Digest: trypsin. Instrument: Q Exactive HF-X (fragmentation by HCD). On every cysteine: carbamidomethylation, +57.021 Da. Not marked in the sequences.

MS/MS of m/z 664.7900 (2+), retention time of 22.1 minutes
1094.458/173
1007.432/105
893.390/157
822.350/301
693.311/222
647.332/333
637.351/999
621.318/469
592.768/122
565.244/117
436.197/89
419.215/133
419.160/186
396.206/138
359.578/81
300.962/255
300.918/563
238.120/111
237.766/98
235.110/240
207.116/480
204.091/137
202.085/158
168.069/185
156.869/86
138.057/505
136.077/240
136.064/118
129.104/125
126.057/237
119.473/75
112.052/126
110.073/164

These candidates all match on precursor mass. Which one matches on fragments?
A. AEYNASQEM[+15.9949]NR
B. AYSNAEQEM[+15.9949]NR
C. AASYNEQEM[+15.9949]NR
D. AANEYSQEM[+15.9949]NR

Answer: B (AYSNAEQEM[+15.9949]NR).

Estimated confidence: 0.99
What each peak is: 207.116 (a2+), 822.350 (y6+), 235.110 (b2+), 136.077 (Imm-Y), 693.311 (y5+), 419.160 (b4-NH3+), 1094.458 (y9+), 893.390 (y7+), 565.244 (y4+), 1007.432 (y8+), 436.197 (y3+)